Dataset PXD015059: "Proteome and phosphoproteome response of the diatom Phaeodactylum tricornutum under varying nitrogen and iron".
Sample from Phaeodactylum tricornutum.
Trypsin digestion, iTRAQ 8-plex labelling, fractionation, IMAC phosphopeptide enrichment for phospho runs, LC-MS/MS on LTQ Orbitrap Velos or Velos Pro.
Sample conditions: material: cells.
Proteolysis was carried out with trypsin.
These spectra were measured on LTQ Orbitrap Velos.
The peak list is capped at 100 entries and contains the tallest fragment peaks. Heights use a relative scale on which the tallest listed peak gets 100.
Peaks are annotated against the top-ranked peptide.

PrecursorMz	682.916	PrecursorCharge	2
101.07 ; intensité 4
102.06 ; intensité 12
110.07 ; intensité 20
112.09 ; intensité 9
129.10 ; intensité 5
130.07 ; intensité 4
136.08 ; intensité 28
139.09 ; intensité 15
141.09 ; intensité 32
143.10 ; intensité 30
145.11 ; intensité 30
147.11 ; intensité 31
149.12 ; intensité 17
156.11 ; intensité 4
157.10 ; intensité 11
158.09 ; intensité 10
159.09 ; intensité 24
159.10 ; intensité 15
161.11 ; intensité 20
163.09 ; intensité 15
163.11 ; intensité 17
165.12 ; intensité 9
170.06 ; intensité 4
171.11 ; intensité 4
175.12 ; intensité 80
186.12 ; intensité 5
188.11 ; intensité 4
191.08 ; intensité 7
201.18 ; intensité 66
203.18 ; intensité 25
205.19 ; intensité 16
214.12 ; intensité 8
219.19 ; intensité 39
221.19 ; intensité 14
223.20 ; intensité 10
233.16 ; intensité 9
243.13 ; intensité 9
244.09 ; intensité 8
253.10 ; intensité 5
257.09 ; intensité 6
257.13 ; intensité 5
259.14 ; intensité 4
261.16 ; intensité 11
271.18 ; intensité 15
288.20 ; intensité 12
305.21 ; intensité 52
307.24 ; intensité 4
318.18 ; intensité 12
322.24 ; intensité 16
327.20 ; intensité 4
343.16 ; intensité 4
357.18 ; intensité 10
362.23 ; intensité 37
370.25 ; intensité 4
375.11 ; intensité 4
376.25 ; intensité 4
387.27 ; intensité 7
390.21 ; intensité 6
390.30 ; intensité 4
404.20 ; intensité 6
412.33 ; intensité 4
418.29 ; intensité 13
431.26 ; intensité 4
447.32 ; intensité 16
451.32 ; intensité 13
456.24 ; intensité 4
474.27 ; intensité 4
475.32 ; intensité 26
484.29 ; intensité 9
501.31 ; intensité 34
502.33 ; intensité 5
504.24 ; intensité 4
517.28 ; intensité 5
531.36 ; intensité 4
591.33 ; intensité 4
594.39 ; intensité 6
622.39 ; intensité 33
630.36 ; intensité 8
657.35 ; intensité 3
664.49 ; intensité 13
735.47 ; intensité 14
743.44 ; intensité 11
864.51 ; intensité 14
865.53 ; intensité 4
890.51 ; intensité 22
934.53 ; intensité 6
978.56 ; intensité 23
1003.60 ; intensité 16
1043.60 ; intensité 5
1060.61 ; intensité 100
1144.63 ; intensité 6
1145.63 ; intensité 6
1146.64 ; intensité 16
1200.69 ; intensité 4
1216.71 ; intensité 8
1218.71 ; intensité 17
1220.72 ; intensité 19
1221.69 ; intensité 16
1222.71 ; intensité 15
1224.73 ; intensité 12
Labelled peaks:
- 175.12: y1
- 288.20: y2
- 387.27: y3
- 501.31: y4
- 630.36: y5
- 743.44: y6
- 890.51: y7
- 1003.60: y8
- 362.23: b1
- 475.32: b2
- 622.39: b3
- 735.47: b4
- 864.51: b5
- 978.56: b6
- 158.09: y1-NH3
- 271.18: y2-NH3
- 370.25: y3-NH3
- 484.29: y4-NH3
- 1060.61: b7-NH3
- 447.32: a2
- 594.39: a3
- 327.20: internal-NVI
- 343.16: internal-ENV
- 357.18: internal-LEN
- 456.24: internal-LENV
- 504.24: internal-FLEN
- 102.06: immonium E
- 112.09: immonium R-NH3
- 305.21: cleaved tag
Sequences that fit:
1. (itraq8)-GLFLENVIR | 0.99
Formula: C56[13C]7H105N16[15N]O16; Matched intensity: 41%; Bond coverage: 8 of 8; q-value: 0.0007; Protein's organism: Phaeodactylum tricornutum; Stretches of unproven order: none